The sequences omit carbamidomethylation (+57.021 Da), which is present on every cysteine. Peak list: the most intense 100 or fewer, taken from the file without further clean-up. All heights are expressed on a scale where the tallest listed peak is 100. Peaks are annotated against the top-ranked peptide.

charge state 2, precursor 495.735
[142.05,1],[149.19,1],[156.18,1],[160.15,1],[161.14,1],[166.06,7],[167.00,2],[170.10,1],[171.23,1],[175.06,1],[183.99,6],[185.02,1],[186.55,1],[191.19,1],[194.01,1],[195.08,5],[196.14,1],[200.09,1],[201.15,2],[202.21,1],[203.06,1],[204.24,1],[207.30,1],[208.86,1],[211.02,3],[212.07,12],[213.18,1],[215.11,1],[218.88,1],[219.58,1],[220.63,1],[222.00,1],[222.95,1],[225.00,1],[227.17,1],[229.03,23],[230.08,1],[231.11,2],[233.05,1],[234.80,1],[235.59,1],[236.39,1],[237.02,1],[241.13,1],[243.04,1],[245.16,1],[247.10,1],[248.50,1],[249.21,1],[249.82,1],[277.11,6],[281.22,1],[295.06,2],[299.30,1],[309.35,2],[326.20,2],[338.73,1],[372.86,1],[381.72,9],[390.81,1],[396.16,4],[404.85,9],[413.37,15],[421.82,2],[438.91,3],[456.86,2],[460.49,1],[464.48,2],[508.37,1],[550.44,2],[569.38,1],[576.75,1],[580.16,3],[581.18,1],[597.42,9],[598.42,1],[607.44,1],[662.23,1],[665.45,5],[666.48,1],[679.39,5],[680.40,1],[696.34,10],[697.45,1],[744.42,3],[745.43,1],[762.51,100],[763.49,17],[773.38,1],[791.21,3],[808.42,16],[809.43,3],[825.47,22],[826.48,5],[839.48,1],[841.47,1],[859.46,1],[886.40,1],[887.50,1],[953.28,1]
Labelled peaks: y1 +F 166.06 | y2 +E 295.06 | y4 +RV 550.44 | y5 +D 665.45 | y6 +P 762.51 | y6 2+ 381.72 | y7 2+ +N 438.91 | b2 +NN 229.03 | b5 +PDR 597.42 | b6 +V 696.34 | b7 +E 825.47 | y2-H2O 277.11 | y6-H2O 744.42 | b2-H2O 211.02 | b2-NH3 212.07 | b3-NH3 309.35 | b6-NH3 679.39 | b7-NH3 808.42 | b7 2+ or a4 413.37 | b5 iso1 598.42 | y5 iso1 666.48 | b6-NH3 iso1 680.40 | b6 iso1 697.45 | y6-H2O iso1 745.43 | y6 iso1 763.49 | b7-NH3 iso1 809.43 | b7 iso1 826.48
Candidate: NNPDRVEF
Estimated confidence: 0.99
Modified residues: none | Molecular formula: C42H63N13O15 | Taxon: Bacillus subtilis | Stretches of unproven order: none

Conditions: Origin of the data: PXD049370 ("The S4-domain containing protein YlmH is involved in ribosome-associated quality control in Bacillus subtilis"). Source species: Bacillus subtilis subsp. subtilis str. 168. The sample: strain: 168; material: cells; medium: LB; extract: anti-FLAG affinity pull-down, in-gel tryptic digest. Protease: trypsin. Mass spectrometer used: Q Exactive Plus. Fragment tolerance: 0.5 m/z.